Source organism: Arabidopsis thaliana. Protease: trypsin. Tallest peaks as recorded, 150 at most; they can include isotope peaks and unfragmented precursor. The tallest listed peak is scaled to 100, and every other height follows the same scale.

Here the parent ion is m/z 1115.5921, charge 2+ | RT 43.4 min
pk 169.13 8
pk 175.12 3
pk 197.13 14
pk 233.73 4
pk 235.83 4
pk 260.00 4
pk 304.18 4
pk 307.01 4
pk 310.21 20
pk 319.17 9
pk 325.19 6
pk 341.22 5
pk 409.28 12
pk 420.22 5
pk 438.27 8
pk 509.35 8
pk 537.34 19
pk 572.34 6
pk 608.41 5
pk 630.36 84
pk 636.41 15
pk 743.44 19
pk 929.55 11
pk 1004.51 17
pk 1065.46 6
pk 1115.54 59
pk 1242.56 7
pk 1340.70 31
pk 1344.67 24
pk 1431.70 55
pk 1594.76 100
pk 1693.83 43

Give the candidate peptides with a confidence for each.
{"AGVPVLVYSGDQDSVIPLTGSR": 0.99}

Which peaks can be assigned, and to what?
175.12 (y1), 319.17 (y3), 420.22 (y4), 630.36 (y6), 743.44 (y7), 929.55 (y9), 1344.67 (y13), 1431.70 (y14), 1594.76 (y15), 1693.83 (y16), 325.19 (b4), 537.34 (b6), 636.41 (b7), 608.41 (a7), 169.13 (int(VP-CO)), 197.13 (int(VP)), 310.21 (int(PVL)), 409.28 (int(VPVL)), 572.34 (int(PVLVY))

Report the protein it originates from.
Serine carboxypeptidase-like 45 (SCPL45, Q93Y09), residues 365 to 386 (not unique: other genes encoding it, 4).

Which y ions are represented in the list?
y1, y3, y4, y6, y7, y9, y13, y14, y15 and y16.

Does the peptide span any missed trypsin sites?
No site was missed.